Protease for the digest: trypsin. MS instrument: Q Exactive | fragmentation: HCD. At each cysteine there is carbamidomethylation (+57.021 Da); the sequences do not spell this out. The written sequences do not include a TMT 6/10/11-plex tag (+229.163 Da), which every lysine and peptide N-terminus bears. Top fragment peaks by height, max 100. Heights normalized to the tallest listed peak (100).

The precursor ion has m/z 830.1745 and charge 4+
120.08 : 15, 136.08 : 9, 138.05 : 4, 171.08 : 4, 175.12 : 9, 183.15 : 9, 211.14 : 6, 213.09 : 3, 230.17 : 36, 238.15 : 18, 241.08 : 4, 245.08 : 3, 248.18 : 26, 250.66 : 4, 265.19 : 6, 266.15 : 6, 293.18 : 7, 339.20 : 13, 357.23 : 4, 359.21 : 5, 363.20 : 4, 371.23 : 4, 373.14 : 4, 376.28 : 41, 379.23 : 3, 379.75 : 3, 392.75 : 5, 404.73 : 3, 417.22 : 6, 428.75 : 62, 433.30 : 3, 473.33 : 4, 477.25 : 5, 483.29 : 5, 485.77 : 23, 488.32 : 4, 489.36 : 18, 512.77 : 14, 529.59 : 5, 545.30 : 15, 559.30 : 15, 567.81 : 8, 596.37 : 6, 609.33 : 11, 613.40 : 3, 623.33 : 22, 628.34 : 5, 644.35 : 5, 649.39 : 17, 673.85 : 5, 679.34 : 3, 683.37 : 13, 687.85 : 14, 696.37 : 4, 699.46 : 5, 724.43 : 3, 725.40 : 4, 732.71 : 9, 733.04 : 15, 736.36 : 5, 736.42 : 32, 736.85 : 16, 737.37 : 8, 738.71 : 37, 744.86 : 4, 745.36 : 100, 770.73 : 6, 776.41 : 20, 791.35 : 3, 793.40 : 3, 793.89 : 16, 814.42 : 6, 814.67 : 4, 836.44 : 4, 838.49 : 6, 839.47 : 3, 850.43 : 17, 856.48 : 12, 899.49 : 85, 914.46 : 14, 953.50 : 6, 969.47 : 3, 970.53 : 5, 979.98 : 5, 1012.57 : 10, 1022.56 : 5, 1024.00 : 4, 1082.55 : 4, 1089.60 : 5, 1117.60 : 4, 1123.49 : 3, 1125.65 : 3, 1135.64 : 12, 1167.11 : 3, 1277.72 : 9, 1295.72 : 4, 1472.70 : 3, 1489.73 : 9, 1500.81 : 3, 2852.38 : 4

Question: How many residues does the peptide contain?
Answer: 23 amino acid residues.

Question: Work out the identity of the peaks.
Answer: 376.28 [y1] | 489.36 [y2] | 649.39 [y3] | 736.42 [y4] | 899.49 [y5] | 1012.57 [y6] | 1125.65 [y7] | 250.66 [b2++] | 613.40 [b3] | 371.23 [b4++] | 856.48 [b5] | 428.75 [b5++] | 970.53 [b6] | 485.77 [b6++] | 1117.60 [b7] | 559.30 [b7++] | 623.33 [b8++] | 687.85 [b9++] | 1489.73 [b10] | 745.36 [b10++] | 793.89 [b11++] | 850.43 [b12++] | 914.46 [b13++] | 979.98 [b14++] | 1295.72 [y9-CH4SO] | 737.37 [y10-NH3++] | 483.29 [b2-NH3] | 596.37 [b3-NH3] | 724.43 [b4-NH3] | 839.47 [b5-NH3] | 953.50 [b6-NH3] | 477.25 [b6-NH3++] | 679.34 [b9-NH3++] | 1472.70 [b10-NH3] | 736.36 [b10-H2O++] | 736.85 [b10-NH3++] | 1089.60 [a7] | 183.15 [int PI-CO] | 211.14 [int PI] | 213.09 [int DP] | 245.08 [int ED] | 339.20 [int PIQ] | 373.14 [int QED] | 120.08 [immonium F] | 136.08 [immonium Y] | 230.17 [intact tag]

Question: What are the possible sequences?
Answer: RNLQDNFQEDPIQMSM[+15.9949]IIYSCLK
Probability: 95%
Alternatives: RNLQDNFQEDPIQM[+15.9949]SMIIYSCLK (5%)
Positional isomers that this scan does not fully resolve.